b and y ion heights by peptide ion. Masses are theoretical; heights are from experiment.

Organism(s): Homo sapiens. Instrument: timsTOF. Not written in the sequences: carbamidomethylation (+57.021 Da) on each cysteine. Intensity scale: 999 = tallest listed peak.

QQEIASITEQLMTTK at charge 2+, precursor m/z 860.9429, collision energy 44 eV
(349.21, 382) "y_3"
(386.17, 625) "b_3"
(480.25, 339) "y_4"
(499.25, 999) "b_4"
(570.29, 495) "b_5"
(593.33, 539) "y_5"
(657.32, 660) "b_6"
(721.39, 278) "y_6"
(770.40, 669) "b_7"
(850.43, 408) "y_7"
(871.45, 686) "b_8"
(951.48, 625) "y_8"
(1064.57, 400) "y_9"
(1151.60, 652) "y_10"
(1222.63, 78) "y_11"
(1335.72, 182) "y_12"
(1464.76, 313) "y_13"

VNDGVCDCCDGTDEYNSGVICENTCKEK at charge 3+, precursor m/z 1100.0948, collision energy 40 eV
(386.17, 714) "b_4"
(404.25, 563) "y_3"
(485.24, 705) "b_5"
(534.73, 999) "y_8^2+"
(645.27, 436) "b_6"
(760.29, 957) "b_7"
(908.41, 302) "y_7"
(920.32, 470) "b_8"
(1270.00, 865) "y_21^2+"

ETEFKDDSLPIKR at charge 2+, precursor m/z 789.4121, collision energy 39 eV
(360.14, 726) "b_3"
(513.35, 999) "y_4"
(626.43, 597) "y_5"
(713.47, 649) "y_6"
(865.36, 506) "b_7"
(943.52, 830) "y_8"
(1071.62, 714) "y_9"

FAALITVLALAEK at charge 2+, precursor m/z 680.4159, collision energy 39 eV
(219.11, 436) "b_2"
(290.15, 999) "b_3"
(347.19, 759) "y_3"
(403.23, 100) "b_4"
(460.28, 326) "y_4"
(516.32, 124) "b_5"
(531.31, 656) "y_5"
(617.37, 158) "b_6"
(644.40, 100) "y_6"
(743.47, 779) "y_7"
(844.51, 601) "y_8"
(900.56, 86) "b_9"
(957.60, 765) "y_9"
(1070.68, 542) "y_10"
(1141.72, 192) "y_11"
(1212.76, 196) "y_12"

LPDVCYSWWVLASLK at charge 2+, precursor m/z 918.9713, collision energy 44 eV
(211.14, 480) "b_2"
(326.17, 999) "b_3"
(347.23, 532) "y_3"
(418.27, 427) "y_4"
(531.35, 59) "y_5"
(585.27, 335) "b_5"
(630.42, 565) "y_6"
(748.33, 296) "b_6"
(816.50, 447) "y_7"
(1089.61, 296) "y_9"
(1252.67, 210) "y_10"

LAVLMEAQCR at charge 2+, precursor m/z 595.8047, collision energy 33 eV
(284.20, 618) "b_3"
(335.15, 420) "y_2"
(397.28, 137) "b_4"
(463.21, 374) "y_3"
(528.32, 549) "b_5"
(534.25, 999) "y_4"
(663.29, 862) "y_5"
(794.33, 747) "y_6"
(907.41, 465) "y_7"
(1006.48, 526) "y_8"

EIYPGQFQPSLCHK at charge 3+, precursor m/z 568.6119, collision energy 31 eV
(284.17, 722) "y_2"
(371.19, 638) "y_6^2+"
(406.20, 588) "b_3"
(444.20, 554) "y_3"
(560.27, 554) "b_5"
(601.29, 470) "y_10^2+"
(644.32, 798) "y_5"
(649.82, 999) "y_11^2+"
(688.33, 588) "b_6"
(741.37, 982) "y_6"
(869.43, 789) "y_7"
(1201.58, 311) "y_10"

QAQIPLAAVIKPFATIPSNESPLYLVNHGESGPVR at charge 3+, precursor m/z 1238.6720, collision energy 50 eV
(328.16, 782) "b_3"
(441.25, 397) "b_4"
(515.29, 277) "y_5"
(651.38, 770) "b_6"
(664.34, 722) "y_12^2+"
(701.36, 999) "y_7"
(722.42, 518) "b_7"
(769.41, 144) "y_14^2+"
(1005.61, 289) "b_10"
(1133.58, 530) "y_21^2+"
(1242.63, 554) "y_23^2+"
(1532.32, 421) "y_29^2+"

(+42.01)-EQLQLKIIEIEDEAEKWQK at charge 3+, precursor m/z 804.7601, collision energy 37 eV
(275.17, 999) "y_2"
(459.74, 812) "y_7^2+"
(638.31, 492) "y_10^2+"
(654.35, 133) "b_5"
(747.91, 343) "b_12^2+"
(789.43, 866) "y_6"
(812.43, 562) "b_13^2+"
(918.47, 273) "y_7"
(1057.08, 351) "y_17^2+"
(1069.55, 851) "b_17^2+"